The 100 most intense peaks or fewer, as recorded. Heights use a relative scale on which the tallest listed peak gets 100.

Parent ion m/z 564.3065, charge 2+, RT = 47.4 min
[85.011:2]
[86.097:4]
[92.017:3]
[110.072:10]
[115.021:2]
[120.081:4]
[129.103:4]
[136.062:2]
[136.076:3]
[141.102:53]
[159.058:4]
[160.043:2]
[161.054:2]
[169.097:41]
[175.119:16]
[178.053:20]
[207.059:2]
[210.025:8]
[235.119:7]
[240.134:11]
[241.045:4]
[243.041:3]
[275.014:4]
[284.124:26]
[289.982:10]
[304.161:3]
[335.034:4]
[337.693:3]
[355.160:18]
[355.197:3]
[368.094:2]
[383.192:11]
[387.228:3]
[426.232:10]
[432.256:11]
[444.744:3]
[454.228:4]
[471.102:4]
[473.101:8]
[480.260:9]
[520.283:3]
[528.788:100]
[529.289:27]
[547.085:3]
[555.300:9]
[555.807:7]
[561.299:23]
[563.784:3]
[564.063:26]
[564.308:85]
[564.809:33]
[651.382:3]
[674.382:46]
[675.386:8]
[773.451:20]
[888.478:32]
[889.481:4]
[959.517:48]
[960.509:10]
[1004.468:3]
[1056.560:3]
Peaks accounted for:
* 175.119 = y1 +R
* 304.161 = y2 +E
* 432.256 = y3 +K
* 561.299 = y4 +E
* 674.382 = y5 +I
* 337.693 = y5(2+)
* 773.451 = y6 +V
* 387.228 = y6(2+)
* 888.478 = y7 +D
* 444.744 = y7(2+)
* 959.517 = y8 +A
* 480.260 = y8(2+)
* 1056.560 = y9 +P
* 528.788 = y9(2+)
* 169.097 = b2 +AP
* 240.134 = b3 +A
* 355.160 = b4 +D
* 454.228 = b5 +V
* 141.102 = a2
* 426.232 = a5
* 555.300 = prec-H2O(2+)
* 564.308 = prec(2+)
* 284.124 = internal PAD
* 383.192 = internal PADV
* 86.097 = imm. L/I
* 529.289 = y9(2+) M+1
* 555.807 = prec-H2O(2+) M+1
* 564.809 = prec(2+) M+1
* 675.386 = y5 M+1
* 889.481 = y7 M+1
Putative peptide: APADVIEKER, 0.99
Elemental formula: C48H82N14O17
Theoretical neutral mass: 1126.5982 Da
Mass error: +0.2 ppm
Share of listed intensity explained: 80%
Bonds covered: 9 of 9
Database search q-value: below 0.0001
From protein: Valine--tRNA ligase (valS, Q9HXH0)
Position in protein: 918-927
Observed mass: 1126.598 Da
Order not fixed by the main ion series: none

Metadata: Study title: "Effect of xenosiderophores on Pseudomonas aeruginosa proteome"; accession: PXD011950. Sample species: Pseudomonas aeruginosa PAO1. Experimental condition: strain: PAO1; material: cell lysate; medium: iron-starvation medium. The digesting enzyme was trypsin. Instrument: Q Exactive.